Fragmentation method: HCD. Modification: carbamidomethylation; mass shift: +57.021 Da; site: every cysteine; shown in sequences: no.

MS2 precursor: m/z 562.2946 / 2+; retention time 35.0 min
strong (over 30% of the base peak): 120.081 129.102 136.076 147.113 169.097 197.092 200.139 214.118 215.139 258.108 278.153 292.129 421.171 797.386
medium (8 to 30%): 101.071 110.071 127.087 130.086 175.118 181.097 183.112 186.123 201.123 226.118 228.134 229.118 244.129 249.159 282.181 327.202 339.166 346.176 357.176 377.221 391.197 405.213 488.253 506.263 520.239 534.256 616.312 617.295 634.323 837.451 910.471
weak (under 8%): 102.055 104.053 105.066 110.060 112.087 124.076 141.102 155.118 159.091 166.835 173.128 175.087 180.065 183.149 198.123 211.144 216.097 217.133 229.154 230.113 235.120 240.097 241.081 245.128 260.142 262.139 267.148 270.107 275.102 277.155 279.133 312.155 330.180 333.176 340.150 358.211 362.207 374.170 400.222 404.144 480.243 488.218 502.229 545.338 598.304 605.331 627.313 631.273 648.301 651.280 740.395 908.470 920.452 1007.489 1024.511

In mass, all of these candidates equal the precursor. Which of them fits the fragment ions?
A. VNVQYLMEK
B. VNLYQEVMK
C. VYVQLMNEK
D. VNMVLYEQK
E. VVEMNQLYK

Answer B: VNLYQEVMK. Compare the matched b and y ions: 4 for A, 10 for B, 4 for C, 4 for D and 2 for E.

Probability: 99%
Peak assignments:
ion	m/z
b2	214.118
y1-H2O	129.102
imm Y	136.076
y1	147.113
y6	797.386
internal YQE	421.171
y2	278.153
b2-NH3	197.092
y3	377.221
y4	506.263
y1-NH3	130.086
internal QEV	357.176
a2	186.123
y5	634.323
y5-NH3	617.295
internal LYQE	534.256
y7	910.471
internal YQEV	520.239
internal LYQ	405.213
internal NLY	391.197
b3	327.202
imm Q	101.071
y4-H2O	488.253
internal QEV-H2O	339.166
y5-H2O	616.312
y8	1024.511
imm M	104.053
y8-NH3	1007.489
y2-H2O	260.142
internal QEVM	488.218
imm E	102.055